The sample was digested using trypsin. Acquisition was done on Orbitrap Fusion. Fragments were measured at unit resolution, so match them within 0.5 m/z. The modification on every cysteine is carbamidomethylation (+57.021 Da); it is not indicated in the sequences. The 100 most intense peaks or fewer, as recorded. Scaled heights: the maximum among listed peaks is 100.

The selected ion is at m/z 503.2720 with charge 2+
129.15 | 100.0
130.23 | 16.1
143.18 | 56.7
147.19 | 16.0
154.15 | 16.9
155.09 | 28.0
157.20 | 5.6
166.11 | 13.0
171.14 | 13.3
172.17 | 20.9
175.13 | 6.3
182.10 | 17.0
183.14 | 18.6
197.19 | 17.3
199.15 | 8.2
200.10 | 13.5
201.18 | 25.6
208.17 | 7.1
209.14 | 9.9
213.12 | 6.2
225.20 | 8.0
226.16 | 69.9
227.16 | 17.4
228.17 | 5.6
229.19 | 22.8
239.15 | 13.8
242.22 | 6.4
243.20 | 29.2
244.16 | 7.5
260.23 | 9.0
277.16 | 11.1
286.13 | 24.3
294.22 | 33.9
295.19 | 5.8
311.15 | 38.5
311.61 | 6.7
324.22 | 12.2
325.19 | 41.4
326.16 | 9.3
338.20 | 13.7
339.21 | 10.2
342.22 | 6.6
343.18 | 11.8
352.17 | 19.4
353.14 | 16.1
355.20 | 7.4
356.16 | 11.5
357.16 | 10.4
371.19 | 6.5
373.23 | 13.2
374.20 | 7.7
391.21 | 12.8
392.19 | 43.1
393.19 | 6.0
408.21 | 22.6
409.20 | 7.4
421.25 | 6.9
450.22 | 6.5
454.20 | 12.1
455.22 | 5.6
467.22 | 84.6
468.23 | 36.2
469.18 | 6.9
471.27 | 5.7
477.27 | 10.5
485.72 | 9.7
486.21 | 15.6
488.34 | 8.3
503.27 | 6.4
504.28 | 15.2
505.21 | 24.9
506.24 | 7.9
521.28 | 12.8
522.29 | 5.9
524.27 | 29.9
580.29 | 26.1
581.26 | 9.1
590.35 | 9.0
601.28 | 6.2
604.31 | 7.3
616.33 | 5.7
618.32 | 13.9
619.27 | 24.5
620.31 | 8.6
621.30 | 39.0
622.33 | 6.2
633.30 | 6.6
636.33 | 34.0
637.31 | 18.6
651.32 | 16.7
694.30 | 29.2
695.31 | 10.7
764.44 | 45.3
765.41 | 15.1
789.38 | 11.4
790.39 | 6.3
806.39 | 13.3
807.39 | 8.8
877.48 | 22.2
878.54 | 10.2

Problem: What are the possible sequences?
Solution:
1. QAGIDLNKF 99%

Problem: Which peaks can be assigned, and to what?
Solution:
mz,ion
166.11,y1
172.17,a2
182.10,b2-H2O
183.14,b2-NH3
200.10,b2
229.19,a3
239.15,b3-H2O
277.16,y2-NH3
294.22,y2
342.22,a4
352.17,b4-H2O
391.21,y3-NH3
408.21,y3
409.20,y3 isotope
467.22,b5-H2O
468.23,b5-H2O isotope
521.28,y4
522.29,y4 isotope
580.29,b6-H2O
636.33,y5
637.31,y5 isotope
694.30,b7-H2O
806.39,y7
807.39,y7 isotope
877.48,y8
878.54,y8 isotope

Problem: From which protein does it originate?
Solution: Large ribosomal subunit protein bL28 (rpmB, Q10X90), residues 70 to 78.